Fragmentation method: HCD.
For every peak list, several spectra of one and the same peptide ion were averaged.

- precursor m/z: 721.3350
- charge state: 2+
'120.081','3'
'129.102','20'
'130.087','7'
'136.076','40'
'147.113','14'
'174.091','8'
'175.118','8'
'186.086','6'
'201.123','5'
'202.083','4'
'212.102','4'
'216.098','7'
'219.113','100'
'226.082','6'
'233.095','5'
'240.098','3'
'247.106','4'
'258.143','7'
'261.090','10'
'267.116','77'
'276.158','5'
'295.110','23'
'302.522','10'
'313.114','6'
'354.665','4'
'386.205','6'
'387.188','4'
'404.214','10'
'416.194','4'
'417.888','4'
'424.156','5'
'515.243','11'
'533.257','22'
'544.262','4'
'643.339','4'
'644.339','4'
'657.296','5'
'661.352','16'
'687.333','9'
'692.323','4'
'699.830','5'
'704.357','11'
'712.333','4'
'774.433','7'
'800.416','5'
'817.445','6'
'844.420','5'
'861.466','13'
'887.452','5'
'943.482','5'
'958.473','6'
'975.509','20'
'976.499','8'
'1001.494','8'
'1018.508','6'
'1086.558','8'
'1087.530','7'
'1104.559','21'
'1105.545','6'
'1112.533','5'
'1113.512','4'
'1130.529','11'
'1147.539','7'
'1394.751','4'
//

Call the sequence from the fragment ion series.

The precursor, m/z 721.3350 with charge state 2+, has neutral mass 1440.655 Da.

Take water plus a proton (19.018) as the start and read the y series from the C-terminus:
y1 147.113: +128.095 = K
y2 276.158: +129.045 = E
y3 404.214: +128.056 = Q
y4 533.257: +129.043 = E
y5 661.352: +128.095 = K
y6 774.433: +113.081 = L/I
y7 861.466: +87.033 = S
y8 975.509: +114.043 = N
y9 1104.559: +129.050 = E
From the last y ion up to MH+: 337.10 = an open gap

Result: <337.10>ENSLKEQEK, incomplete where a mass is shown. Leu and Ile weigh the same, so both are written L.

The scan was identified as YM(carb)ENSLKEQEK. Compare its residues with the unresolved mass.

The gap of 337.10 is YM(carb), calculated 337.110.
Total: 1440.655 Da calculated, 1440.655 Da from the precursor.

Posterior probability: 0.99
Peaks accounted for: 129.102: y1-H2O | 130.087: y1-NH3 | 136.076: immonium Y | 147.113: y1 | 258.143: y2-H2O | 276.158: y2 | 386.205: y3-H2O | 387.188: y3-NH3 | 404.214: y3 | 515.243: y4-H2O | 533.257: y4 | 544.262: y9-NH3²⁺ | 643.339: y5-H2O | 661.352: y5 | 712.333: p-H2O²⁺ | 774.433: y6 | 861.466: y7 | 958.473: y8-NH3 | 975.509: y8 | 976.499: y8 13C | 1087.530: y9-NH3 | 1104.559: y9 | 1105.545: y9 13C